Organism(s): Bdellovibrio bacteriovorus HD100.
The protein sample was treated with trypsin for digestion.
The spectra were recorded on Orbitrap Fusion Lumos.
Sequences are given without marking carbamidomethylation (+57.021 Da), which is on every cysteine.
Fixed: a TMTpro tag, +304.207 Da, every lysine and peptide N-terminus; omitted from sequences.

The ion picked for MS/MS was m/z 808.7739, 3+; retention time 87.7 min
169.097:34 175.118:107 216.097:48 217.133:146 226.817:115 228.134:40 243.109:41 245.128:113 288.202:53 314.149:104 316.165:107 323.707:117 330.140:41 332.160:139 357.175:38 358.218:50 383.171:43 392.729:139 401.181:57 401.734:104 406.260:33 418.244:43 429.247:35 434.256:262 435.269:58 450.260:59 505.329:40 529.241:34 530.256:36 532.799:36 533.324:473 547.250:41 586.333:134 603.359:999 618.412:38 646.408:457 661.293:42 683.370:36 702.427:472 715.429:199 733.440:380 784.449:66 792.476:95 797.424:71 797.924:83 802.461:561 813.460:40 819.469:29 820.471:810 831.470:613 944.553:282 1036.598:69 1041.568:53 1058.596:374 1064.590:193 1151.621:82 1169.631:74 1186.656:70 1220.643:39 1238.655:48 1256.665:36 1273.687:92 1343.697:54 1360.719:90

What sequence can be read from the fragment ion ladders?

Precursor m/z 808.7739 at 3+ works out to 2423.300 Da neutral mass.

y series, reading in from the C-terminus, initial value water plus a proton (19.018):
y1 175.118: +156.100 = R
y2 288.202: +113.084 = L/I
y3 435.269: +147.067 = F
y5 603.359: +168.090 = possibly A + P (order not shown)
y6 702.427: +99.068 = V
y7 831.470: +129.043 = E
y8 944.553: +113.083 = L/I
y9 1058.596: +114.043 = N
y10 1186.656: +128.060 = Q
y11 1273.687: +87.031 = S
y12 1360.719: +87.032 = S
Last y ion to MH+: 1063.59 = unidentified residues

The b series is read from the N-terminus and starts from a proton (1.007):
b1 434.256: +433.249 = E with the terminal +304.21
b2 533.324: +99.068 = V
b3 646.408: +113.084 = L/I
b4 733.440: +87.032 = S
b5 820.471: +87.031 = S
b7 1064.590: +244.119 = possibly F + P, or L/I + M (order not shown)
b8 1151.621: +87.031 = S
b9 1238.655: +87.034 = S

From these steps alone: EVLSS[244.119]SSQNLEV[168.090]FLR. Mass does not tell L from I, so L stands for either.

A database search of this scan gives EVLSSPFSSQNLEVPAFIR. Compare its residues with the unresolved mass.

PF accounts for the 244.119 gap (calc. 244.121).
PA accounts for the 168.090 gap (calc. 168.090).
The whole peptide comes to 2423.302 Da, against 2423.300 measured.

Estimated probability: 0.99
Peaks accounted for:
ion	m/z
y1	175.118
y2	288.202
y3	435.269
y5	603.359
y6	702.427
y7	831.470
y8	944.553
y9	1058.596
y10	1186.656
y11	1273.687
y12	1360.719
b1	434.256
b2	533.324
b3	646.408
b4	733.440
b5	820.471
b7	1064.590
b8	1151.621
b9	1238.655
y3-NH3	418.244
y5-NH3	586.333
y7-H2O	813.460
y9-NH3	1041.568
y10-NH3	1169.631
y11-NH3	1256.665
y12-NH3	1343.697
b4-H2O	715.429
b5-H2O	802.461
b9-H2O	1220.643
a1	406.260
a2	505.329
a3	618.412
a5	792.476
a7	1036.598
int(PA)	169.097
int(SQ)	216.097
int(PF-CO)	217.133
int(NL)	228.134
int(QN)	243.109
int(PF)	245.128
int(SPF-H2O)	314.149
int(PAF)	316.165
int(SQN)	330.140
int(SPF)	332.160
int(NLE)	357.175
int(PAFI)	429.247
int(PFSSQ)	547.250
int(PFSSQN)	661.293